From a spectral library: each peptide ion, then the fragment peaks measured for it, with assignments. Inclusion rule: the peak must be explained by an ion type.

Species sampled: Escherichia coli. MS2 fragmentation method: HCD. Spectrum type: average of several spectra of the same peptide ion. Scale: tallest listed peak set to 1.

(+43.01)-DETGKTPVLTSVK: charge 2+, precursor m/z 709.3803
102.055|0.13 [immonium E]
129.102|0.83 [y1-H2O]
130.086|0.26 [y1-NH3]
131.046|0.06 [a1]
147.113|0.54 [y1]
159.040|0.29 [b1]
186.123|0.30 [int(GK)]
197.129|0.05 [int(PV)]
246.181|0.21 [y2]
287.171|0.20 [int(TGK)]
288.083|0.28 [b2]
333.214|0.24 [y3]
371.122|0.06 [b3-H2O]
388.219|0.05 [int(TGKT)]
389.132|0.13 [b3]
428.144|0.16 [b4-H2O]
434.261|0.25 [y4]
492.753|0.05 [b9²⁺]
515.323|0.04 [y10²⁺]
547.349|0.16 [y5]
556.841|0.06 [y11-H2O²⁺]
565.842|0.25 [y11²⁺]
621.358|0.23 [y12-H2O²⁺]
630.359|0.26 [y12²⁺]
630.869|0.14 [y12²⁺+i]
657.279|0.05 [b6-H2O]
675.297|0.17 [b6]
700.376|0.24 [p-H2O²⁺]
700.869|0.43 [p-NH3²⁺]
743.467|1.00 [y7]
844.513|0.81 [y8]
853.415|0.04 [b8-H2O]
871.408|0.18 [b8]
972.606|0.16 [y9]
1029.624|0.38 [y10]
1130.675|0.13 [y11]
1154.576|0.05 [b11-H2O]
Match probability: 0.99